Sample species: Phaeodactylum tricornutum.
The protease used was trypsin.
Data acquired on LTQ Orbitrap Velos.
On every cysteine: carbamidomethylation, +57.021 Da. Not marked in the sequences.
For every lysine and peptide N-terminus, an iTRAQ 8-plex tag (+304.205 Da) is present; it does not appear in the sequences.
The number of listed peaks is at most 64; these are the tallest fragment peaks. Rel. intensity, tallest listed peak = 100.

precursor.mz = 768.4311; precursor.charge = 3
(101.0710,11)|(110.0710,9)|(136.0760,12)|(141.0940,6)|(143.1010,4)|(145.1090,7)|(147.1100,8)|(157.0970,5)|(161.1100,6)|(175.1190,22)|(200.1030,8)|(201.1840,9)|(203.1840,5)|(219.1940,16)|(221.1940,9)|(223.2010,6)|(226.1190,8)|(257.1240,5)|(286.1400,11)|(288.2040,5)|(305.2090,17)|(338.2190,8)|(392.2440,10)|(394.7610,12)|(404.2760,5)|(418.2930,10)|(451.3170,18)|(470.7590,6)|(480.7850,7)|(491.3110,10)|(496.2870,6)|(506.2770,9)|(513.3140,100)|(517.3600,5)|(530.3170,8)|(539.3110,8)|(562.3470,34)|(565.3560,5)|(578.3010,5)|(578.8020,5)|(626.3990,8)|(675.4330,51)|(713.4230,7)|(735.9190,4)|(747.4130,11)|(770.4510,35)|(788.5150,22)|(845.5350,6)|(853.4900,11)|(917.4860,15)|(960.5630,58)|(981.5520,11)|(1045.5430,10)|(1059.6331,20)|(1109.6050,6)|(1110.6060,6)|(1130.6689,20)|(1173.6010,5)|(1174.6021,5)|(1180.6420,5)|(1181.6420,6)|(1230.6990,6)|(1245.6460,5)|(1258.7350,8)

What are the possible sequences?
SVALLGDVAQQM[Oxidation]GSIPQIR - 99%

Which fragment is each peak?
y4 513.3140, b7 960.5630, b4 675.4330, y7 770.4510, b3 562.3470, y1 175.1190, b5 788.5150, b8 1059.6331, b9 1130.6689, y8 917.4860, y8-64 853.4900, y9-64 981.5520, int. LGD 286.1400, immonium Q 101.0710, b1 392.2440, y9 1045.5430, b2 491.3110, int. PQ 226.1190, int. AQ 200.1030, b10 1258.7350, y5 626.3990, y6 713.4230, y10-64 isotope 1110.6060, y4-17 496.2870, y10-64 1109.6050, b6 845.5350, y11-64 isotope 1181.6420, int. QQ 257.1240, y11-64 1180.6420, y2 288.2040, y10-18^2 isotope 578.8020, y10 isotope 1174.6021, y10-18^2 578.3010, y10 1173.6010

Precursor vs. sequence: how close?
The calculated m/z equals 768.4280; accordingly, the error equals +4.0 ppm.

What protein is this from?
Importin subunit beta-1/Transportin-1-like TPR repeats domain-containing protein (PTTT1_LOCUS23740, A0A8J9SWF3), residues 169 to 187.

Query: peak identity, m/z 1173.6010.
The ion observed at m/z 1173.6010 is y10. It represents the last 10 residues (QQMGSIPQIR), charge 1+.

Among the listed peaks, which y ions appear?
y1, y2, y4, y5, y6, y7, y8, y9 and y10.